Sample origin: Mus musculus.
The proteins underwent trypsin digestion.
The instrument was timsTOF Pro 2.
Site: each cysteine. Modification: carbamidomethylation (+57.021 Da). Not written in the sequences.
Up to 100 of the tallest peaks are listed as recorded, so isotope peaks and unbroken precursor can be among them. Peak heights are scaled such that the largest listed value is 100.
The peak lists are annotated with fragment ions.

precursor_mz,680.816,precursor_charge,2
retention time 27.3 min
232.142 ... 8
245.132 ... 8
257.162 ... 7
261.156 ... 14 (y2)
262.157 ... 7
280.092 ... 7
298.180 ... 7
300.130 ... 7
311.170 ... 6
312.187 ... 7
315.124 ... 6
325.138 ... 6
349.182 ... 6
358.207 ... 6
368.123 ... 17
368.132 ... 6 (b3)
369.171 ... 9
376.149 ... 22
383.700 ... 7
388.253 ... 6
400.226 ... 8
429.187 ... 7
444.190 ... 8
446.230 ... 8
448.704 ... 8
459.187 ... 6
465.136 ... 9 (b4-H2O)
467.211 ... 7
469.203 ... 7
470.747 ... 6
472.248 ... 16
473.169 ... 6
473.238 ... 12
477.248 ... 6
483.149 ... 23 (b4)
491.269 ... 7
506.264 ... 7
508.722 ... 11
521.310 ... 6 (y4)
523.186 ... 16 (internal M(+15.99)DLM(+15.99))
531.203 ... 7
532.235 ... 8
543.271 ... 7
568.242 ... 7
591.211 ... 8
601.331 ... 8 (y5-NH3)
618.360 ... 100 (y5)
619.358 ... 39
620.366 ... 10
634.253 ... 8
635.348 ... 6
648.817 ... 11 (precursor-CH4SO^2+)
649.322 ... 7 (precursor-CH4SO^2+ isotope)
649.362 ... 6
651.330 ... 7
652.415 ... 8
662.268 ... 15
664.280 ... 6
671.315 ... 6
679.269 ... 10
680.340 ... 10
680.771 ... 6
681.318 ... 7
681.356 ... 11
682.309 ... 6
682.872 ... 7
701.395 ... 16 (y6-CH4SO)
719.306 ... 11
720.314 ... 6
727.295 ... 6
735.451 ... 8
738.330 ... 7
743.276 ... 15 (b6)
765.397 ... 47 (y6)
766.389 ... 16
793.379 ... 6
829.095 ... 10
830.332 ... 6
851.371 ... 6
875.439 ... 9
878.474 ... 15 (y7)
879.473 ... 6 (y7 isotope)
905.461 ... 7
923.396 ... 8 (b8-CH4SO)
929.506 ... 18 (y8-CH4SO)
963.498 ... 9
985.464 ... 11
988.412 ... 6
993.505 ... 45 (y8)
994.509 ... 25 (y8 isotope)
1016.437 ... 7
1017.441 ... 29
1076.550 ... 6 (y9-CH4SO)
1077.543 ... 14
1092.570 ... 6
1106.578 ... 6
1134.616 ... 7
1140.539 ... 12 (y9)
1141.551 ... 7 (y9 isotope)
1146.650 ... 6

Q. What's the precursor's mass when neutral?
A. The m/z less the proton mass (1.00728), all multiplied by 2, is 1359.617 Da.

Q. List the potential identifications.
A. GYM(+15.99)DLM(+15.99)PFINK
Match confidence: 0.99
Runners-up: none